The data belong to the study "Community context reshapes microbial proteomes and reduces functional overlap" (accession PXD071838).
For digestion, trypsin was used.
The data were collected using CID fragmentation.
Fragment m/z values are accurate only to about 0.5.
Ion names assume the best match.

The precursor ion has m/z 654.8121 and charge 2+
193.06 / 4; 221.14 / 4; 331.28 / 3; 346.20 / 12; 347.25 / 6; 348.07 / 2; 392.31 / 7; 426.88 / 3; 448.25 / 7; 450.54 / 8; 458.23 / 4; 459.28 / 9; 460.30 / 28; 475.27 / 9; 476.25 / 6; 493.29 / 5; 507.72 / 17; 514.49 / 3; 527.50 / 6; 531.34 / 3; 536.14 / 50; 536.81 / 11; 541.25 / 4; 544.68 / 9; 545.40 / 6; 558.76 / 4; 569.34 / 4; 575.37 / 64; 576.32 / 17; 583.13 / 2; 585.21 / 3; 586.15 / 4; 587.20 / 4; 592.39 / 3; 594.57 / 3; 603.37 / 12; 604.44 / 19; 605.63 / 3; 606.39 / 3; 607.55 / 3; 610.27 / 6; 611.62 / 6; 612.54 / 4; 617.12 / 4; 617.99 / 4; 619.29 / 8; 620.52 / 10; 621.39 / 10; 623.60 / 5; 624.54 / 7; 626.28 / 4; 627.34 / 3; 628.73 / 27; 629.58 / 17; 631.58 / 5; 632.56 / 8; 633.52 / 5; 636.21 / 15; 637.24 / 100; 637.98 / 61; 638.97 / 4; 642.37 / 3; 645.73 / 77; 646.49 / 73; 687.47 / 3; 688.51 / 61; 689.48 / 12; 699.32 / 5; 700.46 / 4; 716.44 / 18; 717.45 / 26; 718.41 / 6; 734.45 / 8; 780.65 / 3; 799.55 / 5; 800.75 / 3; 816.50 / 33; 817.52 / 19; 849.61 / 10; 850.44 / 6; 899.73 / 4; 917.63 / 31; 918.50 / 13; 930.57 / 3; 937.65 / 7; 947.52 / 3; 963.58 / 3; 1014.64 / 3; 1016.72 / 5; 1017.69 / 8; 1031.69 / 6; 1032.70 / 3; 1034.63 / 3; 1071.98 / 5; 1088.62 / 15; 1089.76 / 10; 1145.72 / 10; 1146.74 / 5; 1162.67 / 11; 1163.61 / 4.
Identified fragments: b2 221.14 | y3 346.20 | b4 392.31 | y8^2+ 459.28 | y4 460.30 | b5-H2O 475.27 | b5 493.29 | y5 575.37 | y5 iso1 576.32 | b6-H2O 603.37 | b6 621.39 | p-H2O^2+ 645.73 | y6 688.51 | y6 iso1 689.48 | b7-H2O 716.44 | b7-NH3 717.45 | b7-NH3 iso1 718.41 | b7 734.45 | y7-NH3 799.55 | y7-NH3 iso1 800.75 | y7 816.50 | y7 iso1 817.52 | y8 917.63 | y8 iso1 918.50 | b9 963.58 | y9-NH3 1014.64 | b10 1034.63 | y10 1088.62 | y10 iso1 1089.76 | b11 1162.67 | b11 iso1 1163.61
Hits:
1. GYGNTQIDNAQK: high, 99%
Modified residues: none
Precursor error: -0.7 ppm
Matched intensity: 44%
Backbone bonds with an ion: 9 of 11